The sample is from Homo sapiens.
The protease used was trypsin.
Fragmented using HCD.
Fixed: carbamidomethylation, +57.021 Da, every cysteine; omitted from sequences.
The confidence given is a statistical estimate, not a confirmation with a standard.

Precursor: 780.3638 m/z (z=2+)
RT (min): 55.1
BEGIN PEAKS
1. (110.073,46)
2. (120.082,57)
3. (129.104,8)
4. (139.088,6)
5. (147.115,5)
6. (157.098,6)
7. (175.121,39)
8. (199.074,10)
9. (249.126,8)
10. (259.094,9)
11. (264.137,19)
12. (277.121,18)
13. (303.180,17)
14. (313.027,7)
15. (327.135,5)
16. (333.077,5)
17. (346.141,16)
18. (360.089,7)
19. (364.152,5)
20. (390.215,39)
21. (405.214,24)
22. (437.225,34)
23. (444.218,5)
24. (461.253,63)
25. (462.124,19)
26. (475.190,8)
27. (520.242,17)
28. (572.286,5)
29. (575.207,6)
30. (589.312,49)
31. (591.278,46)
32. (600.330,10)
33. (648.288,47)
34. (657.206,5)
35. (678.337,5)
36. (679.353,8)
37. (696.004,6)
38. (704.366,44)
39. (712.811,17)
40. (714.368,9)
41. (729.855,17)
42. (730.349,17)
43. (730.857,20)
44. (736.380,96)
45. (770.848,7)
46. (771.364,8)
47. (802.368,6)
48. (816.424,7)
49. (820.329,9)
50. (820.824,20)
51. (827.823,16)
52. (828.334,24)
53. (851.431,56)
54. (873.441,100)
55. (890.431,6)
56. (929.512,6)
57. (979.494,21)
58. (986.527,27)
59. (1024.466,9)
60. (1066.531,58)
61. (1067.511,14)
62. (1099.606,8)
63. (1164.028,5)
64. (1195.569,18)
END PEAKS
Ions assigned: 110.073 -> imm H | 120.082 -> imm F | 175.121 -> y1 | 259.094 -> EE internal | 303.180 -> y2 | 390.215 -> y3 | 437.225 -> y7^2+ | 461.253 -> y4 | 572.286 -> y5-NH3 | 589.312 -> y5 | 679.353 -> y11^2+ | 736.380 -> y6 | 771.364 -> p-H2O^2+ | 873.441 -> y7 | 986.527 -> y8 | 1099.606 -> y9
Leading candidate: (ac)-CEELLHFQASQR
Confidence: probable, 90%
Molecular formula: C66H102N20O22S
Precursor error: -4.3 ppm
Bond coverage: 10 of 11
Protein's organism: Homo sapiens
Neutral mass: 1558.713 Da
Further peaks fit a co-eluting peptide: ESFESQFLADTER, 2+, precursor 779.85. Ions: 364.152 -> b3 | 405.214 -> y3 | 520.242 -> y4 | 591.278 -> y5 | 704.366 -> y6 | 851.431 -> y7 | 979.494 -> y8 | 1066.531 -> y9 | 1195.569 -> y10